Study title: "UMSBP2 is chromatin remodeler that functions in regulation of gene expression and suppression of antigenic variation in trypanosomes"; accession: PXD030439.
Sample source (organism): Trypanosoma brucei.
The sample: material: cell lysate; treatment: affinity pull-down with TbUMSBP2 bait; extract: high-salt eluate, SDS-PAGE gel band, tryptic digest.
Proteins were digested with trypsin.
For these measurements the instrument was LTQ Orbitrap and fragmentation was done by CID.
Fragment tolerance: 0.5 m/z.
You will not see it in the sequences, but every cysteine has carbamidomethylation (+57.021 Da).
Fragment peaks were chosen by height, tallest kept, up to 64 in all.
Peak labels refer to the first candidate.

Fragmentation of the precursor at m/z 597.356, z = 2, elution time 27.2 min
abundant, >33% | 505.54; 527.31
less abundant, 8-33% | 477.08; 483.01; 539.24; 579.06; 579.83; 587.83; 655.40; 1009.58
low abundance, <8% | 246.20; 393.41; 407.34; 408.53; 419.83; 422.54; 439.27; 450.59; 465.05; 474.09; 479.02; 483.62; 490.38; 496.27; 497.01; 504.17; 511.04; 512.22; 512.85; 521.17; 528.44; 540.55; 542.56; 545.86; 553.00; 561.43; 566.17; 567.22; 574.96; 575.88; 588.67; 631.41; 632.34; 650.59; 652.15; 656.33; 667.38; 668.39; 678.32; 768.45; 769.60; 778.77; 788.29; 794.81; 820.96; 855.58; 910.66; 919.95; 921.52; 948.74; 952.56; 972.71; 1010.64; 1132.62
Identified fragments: y10 2+ = 505.54, y5 = 527.31, y9 2+ = 477.08, y6 = 655.40, y10 = 1009.58, b6 = 539.24, b7 = 667.38, y6 13C = 656.33, y9 = 952.56, y10 13C = 1010.64, y2 = 246.20, y5 13C = 528.44, y8 = 855.58, y7 = 768.45, b7 13C = 668.39
Peptide: AIGPSIQPALAR, probability 99%
Formula: C53H92N16O15
Calculated mass: 1192.6928 Da
Intensity explained: 56%
Cleavages seen: 7 of 11
Protein's organism: Trypanosoma brucei
Precursor neutral mass: 1192.697 Da
Residues the ladder does not order: A1-I2, P8-L10, A11-R12